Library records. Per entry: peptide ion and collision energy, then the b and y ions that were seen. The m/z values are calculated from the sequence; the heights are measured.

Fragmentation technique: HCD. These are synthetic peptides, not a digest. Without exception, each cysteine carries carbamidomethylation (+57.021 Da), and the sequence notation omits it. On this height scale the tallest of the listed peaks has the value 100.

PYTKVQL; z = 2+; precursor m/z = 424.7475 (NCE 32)
132.102 38 y1
260.160 44 y2
261.123 56 b2
359.229 21 y3
362.171 41 b3
487.324 46 y4
490.266 13 b4
588.372 100 y5
717.393 6 b6
751.435 59 y6

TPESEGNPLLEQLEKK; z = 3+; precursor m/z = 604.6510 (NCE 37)
147.113 14 y1
199.108 25 b2
275.208 33 y2
328.150 8 b3
404.250 14 y3
415.182 6 b4
444.263 4 y7++
500.806 1 y8++
517.334 17 y4
544.225 7 b5
549.332 20 y9++
601.246 12 b6
606.353 1 y10++
634.864 3 y11++
645.393 16 y5
715.289 100 b7
742.901 5 y13++
774.436 42 y6
812.342 2 b8
887.520 71 y7
925.426 4 b9
1000.604 11 y8
1097.656 23 y9
1268.721 2 y11

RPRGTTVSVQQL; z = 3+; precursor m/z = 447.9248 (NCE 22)
132.102 8 y1
260.160 7 y2
384.727 2 b7++
428.243 13 b8++
477.778 68 b9++
541.807 100 b10++
605.836 49 b11++

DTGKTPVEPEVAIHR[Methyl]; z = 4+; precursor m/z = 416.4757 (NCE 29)
163.600 5 y2++
189.135 39 y1
217.082 25 b2
220.142 6 y3++
255.661 10 y4++
279.164 28 y7+++
300.653 11 b6++
305.195 11 y5++
326.194 36 y2
369.716 6 y6++
387.552 2 y10+++
402.198 10 b4
418.243 81 y7++
439.278 48 y3
482.764 2 y8++
503.246 29 b5
510.315 100 y4
580.825 12 y10++
600.299 16 b6
609.383 78 y5
631.349 5 y11++
699.367 15 b7
738.426 41 y6
828.410 2 b8
835.478 38 y7
964.521 11 y8

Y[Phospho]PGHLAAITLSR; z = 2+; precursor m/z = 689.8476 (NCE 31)
175.119 17 y1
262.151 8 y2
341.090 11 b2
375.235 3 y3
398.111 2 b3
476.283 26 y4
491.296 47 y9++
519.806 18 y10++
535.170 49 b4
568.333 49 y11++
589.367 19 y5
648.254 29 b5
660.404 36 y6
719.291 19 b6
731.441 100 y7
790.328 13 b7
844.525 96 y8
903.412 14 b8
981.584 12 y9
1038.605 32 y10

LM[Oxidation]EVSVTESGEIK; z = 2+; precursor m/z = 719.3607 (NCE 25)
147.113 8 y1
260.197 8 y2
261.127 69 b2
390.169 46 b3
446.261 5 y4
489.238 38 b4
533.293 10 y5
576.270 8 b5
662.336 13 y6
662.819 18 y12++
675.338 5 b6
763.383 49 y7
862.452 23 y8
949.484 100 y9
1048.552 36 y10
1177.595 79 y11

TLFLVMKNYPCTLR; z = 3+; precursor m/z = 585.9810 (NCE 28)
175.119 4 y1
215.139 41 b2
288.203 1 y2
323.671 11 y5++
362.207 14 b3
389.251 2 y3
405.202 1 y6++
475.292 4 b4
526.271 13 y8++
549.281 5 y4
574.360 2 b5
591.792 27 y9++
641.326 41 y10++
646.334 43 y5
697.868 38 y11++
771.402 100 y12++
809.397 10 y6
827.944 2 y13++
923.440 22 y7
947.538 4 b8
1051.535 9 y8
1110.602 1 b9
1182.576 5 y9
1281.644 2 y10

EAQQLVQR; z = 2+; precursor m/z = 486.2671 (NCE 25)
175.119 31 y1
201.087 9 b2
303.178 86 y2
322.198 4 y5++
329.146 9 b3
386.227 27 y6++
402.246 100 y3
421.746 6 y7++
457.204 5 b4
515.330 68 y4
570.288 6 b5
643.389 59 y5
669.357 2 b6
771.447 17 y6
842.484 1 y7

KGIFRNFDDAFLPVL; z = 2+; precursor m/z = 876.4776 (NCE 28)
231.170 5 y2
328.223 100 y3
441.307 12 y4
547.275 2 b9++
582.793 8 b10++
656.328 34 b11++
712.870 58 b12++
761.396 20 b13++
810.930 19 b14++
978.516 4 b8
1093.542 5 b9
1164.580 3 b10
1311.648 7 b11
1424.732 24 b12

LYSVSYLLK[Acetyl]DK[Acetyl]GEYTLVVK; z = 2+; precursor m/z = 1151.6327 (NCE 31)
147.113 32 y1
246.181 41 y2
277.155 49 b2
345.250 15 y3
364.187 74 b3
550.287 11 b5
559.381 10 y5
722.445 12 y6
851.487 9 y7
908.509 65 y8
1078.614 75 y9
1193.641 100 y10
1363.747 91 y11
1476.831 67 y12
1589.915 31 y13

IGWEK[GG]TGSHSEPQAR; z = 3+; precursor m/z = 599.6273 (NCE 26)
171.113 7 b2
175.119 2 y1
357.192 4 b3
412.704 3 y7++
456.220 2 y8++
471.267 16 y4
484.731 8 y9++
486.235 4 b4
535.255 18 y10++
555.770 4 b9++
656.324 31 y11++
663.807 7 b11++
687.342 13 y6
712.334 7 b12++
720.845 46 y12++
728.373 4 b5
813.885 33 y13++
824.401 3 y7
829.420 3 b6
842.395 100 y14++
968.454 4 y9
1069.502 5 y10

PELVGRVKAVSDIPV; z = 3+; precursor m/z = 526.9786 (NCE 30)
215.139 100 y2
227.103 18 b2
340.187 10 b3
439.255 3 b4
440.274 2 b8++
475.793 2 b9++
525.327 4 b10++
568.843 3 b11++
626.356 29 b12++
652.378 2 b6
682.898 24 b13++
751.446 3 b7
879.541 1 b8
927.551 4 y9
950.578 1 b9
1140.674 1 y11
1251.706 1 b12

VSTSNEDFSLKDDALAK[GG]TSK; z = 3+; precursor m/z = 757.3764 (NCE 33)
147.113 27 y1
187.108 64 b2
234.145 37 y2
335.193 92 y3
577.330 66 y4
595.822 33 y10++
648.367 97 y5
695.880 24 y12++
761.452 40 y6
769.415 46 y13++
826.928 40 y14++
832.489 41 y7
891.449 56 y15++
947.516 41 y8
948.471 67 y16++
991.987 100 y17++
1042.511 66 y18++
1062.543 94 y9
1086.027 77 y19++
1190.638 53 y10
1303.722 20 y11
1390.754 31 y12
1537.822 12 y13
1652.849 6 y14